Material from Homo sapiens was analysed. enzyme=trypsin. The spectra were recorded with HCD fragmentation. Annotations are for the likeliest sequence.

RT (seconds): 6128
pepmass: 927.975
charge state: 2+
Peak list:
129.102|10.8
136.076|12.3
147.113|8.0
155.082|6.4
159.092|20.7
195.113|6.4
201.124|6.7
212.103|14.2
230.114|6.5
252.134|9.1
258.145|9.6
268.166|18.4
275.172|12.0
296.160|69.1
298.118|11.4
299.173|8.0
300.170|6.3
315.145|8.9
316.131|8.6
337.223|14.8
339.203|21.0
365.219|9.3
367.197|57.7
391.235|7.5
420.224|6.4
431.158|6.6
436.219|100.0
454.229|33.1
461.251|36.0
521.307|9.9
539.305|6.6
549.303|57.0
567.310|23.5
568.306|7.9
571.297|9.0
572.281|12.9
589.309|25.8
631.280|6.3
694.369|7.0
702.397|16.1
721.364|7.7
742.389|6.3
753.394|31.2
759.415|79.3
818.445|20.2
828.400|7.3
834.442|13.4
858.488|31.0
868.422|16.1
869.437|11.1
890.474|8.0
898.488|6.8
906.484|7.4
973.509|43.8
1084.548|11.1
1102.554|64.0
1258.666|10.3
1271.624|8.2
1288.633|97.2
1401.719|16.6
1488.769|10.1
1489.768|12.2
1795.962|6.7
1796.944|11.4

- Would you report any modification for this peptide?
  Yes, the peptide bears cyclisation to pyroglutamate on the N-terminus.

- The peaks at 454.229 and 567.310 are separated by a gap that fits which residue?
  The separation is 113.081, consistent with leucine or isoleucine (L/I) at residue mass 113.084.

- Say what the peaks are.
  b5-18	436.219
y10	1288.633
y6	759.415
b3	296.160
y9	1102.554
b4	367.197
b6-18	549.303
y8	973.509
y3	461.251
b5	454.229
b7	753.394
y7	858.488
y4	589.309
b6	567.310
a4	339.203
W immonium	159.092
a3	268.166
y11	1401.719
y5	702.397
internal AAS-18	212.103
y4-17	572.281
y2	275.172
internal WE-18	298.118
y9-18	1084.548
y1-18	129.102
y2-17	258.145
y4-18	571.297
internal QW	315.145
internal WE	316.131
y1	147.113
internal GLQ	299.173
internal SL	201.124
internal WED	431.158
internal AAS	230.114
y6-17	742.389
internal LW	300.170

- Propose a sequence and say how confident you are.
  [Gln->pyro-Glu]-QLAASLWEDVGLQWQK
Assignment confidence: high

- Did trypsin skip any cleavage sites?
  No.

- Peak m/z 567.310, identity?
  The identity of the m/z 567.310 peak is b6: the first 6 residues (QLAASL), charge 1+.